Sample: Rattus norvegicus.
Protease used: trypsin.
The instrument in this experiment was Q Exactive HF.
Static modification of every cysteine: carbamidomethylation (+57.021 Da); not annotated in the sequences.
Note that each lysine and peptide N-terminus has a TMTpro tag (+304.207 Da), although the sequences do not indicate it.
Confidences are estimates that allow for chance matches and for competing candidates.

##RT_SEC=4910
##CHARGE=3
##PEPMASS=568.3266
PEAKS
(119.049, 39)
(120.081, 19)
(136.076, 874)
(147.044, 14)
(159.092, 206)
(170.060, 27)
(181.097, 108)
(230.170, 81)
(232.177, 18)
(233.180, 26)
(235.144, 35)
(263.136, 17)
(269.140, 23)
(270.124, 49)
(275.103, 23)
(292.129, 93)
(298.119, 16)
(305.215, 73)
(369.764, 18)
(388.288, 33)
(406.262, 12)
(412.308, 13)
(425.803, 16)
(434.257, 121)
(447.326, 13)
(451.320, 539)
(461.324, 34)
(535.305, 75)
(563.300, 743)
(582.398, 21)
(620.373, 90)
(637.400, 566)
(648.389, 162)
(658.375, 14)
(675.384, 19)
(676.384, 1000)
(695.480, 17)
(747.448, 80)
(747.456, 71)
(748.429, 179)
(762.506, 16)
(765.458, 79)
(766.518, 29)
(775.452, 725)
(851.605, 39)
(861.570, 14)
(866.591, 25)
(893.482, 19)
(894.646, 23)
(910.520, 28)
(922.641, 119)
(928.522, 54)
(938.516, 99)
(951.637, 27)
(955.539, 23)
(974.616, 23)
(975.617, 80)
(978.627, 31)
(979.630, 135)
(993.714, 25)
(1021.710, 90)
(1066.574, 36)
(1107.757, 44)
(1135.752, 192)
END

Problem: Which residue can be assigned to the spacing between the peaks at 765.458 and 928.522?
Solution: The residue matching the gap of 163.064 is tyrosine (Y), residue mass 163.063.

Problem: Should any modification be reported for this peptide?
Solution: Nope.

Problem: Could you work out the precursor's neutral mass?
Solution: Evaluating 3 × (m/z − 1.00728) gives 1701.958 Da.

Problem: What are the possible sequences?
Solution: EEIVYQWK
Reliability: high

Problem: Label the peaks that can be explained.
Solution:
* 136.076 = Imm-Y
* 159.092 = Imm-W
* 292.129 = internal YQ
* 305.215 = intact tag
* 406.262 = a(1)
* 434.257 = b(1)
* 451.320 = y(1)
* 535.305 = a(2)
* 563.300 = b(2)
* 620.373 = y(2)-NH3
* 637.400 = y(2)
* 648.389 = a(3)
* 658.375 = b(3)-H2O
* 676.384 = b(3)
* 747.448 = y(3)-H2O
* 747.456 = a(4)
* 748.429 = y(3)-NH3
* 765.458 = y(3)
* 775.452 = b(4)
* 910.520 = a(5)
* 928.522 = y(4)
* 938.516 = b(5)
* 1066.574 = b(6)

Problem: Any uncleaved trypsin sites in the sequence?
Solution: Count: 0.

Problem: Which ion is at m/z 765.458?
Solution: Peak at m/z 765.458, assigned y(3): the last 3 residues (QWK), charge 1+.

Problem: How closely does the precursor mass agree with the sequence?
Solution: The deviation from the calculated m/z of 568.3268 is -0.4 ppm.

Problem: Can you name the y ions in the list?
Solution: y1, y2, y3 and y4.